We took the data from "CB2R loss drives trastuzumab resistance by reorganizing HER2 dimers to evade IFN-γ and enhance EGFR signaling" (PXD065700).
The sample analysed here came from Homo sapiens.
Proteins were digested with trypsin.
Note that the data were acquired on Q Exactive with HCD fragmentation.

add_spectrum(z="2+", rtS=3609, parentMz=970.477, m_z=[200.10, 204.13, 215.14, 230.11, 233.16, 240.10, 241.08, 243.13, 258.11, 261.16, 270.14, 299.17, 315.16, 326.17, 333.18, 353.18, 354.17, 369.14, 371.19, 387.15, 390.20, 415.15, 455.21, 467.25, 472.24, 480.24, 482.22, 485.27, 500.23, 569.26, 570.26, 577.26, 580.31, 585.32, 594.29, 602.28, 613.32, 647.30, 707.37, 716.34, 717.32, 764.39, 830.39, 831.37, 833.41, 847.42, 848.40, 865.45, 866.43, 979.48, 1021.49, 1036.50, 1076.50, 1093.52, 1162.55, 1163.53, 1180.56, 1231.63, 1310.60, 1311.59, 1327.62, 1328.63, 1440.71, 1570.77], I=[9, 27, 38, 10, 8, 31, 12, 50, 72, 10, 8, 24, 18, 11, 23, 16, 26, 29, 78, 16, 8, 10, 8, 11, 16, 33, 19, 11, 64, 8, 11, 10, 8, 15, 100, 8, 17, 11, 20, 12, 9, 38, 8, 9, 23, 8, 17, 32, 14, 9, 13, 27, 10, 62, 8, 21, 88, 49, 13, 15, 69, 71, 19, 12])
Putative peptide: LEQELFSGGNTGINFEK(+57.02)
Reliability: 0.55
Not ruled out: LEQELFSGGNTGINFE(+57.02)K 0.20
Fragment annotation for the leading candidate: 204.13 = y1; 215.14 = a2; 230.11 = internal-EQ-CO; 233.16 = internal-LF-CO; 240.10 = internal-EQ-H2O; 243.13 = b2; 258.11 = internal-EQ; 261.16 = internal-LF; 315.16 = y2-H2O; 333.18 = y2; 353.18 = b3-H2O; 354.17 = b3-NH3; 369.14 = internal-EQE-H2O; 371.19 = b3; 387.15 = internal-EQE; 390.20 = internal-ELF; 472.24 = a4; 480.24 = y3; 482.22 = b4-H2O; 500.23 = b4; 577.26 = y4-NH3; 585.32 = a5; 594.29 = y4; 613.32 = b5; 707.37 = y5; 764.39 = y6; 830.39 = b7-NH3; 847.42 = b7; 865.45 = y7; 979.48 = y8; 1036.50 = y9; 1076.50 = y10-NH3; 1093.52 = y10; 1162.55 = y11-H2O; 1163.53 = y11-NH3; 1180.56 = y11; 1310.60 = y12-NH3; 1327.62 = y12; 1328.63 = y12 M+1; 1440.71 = y13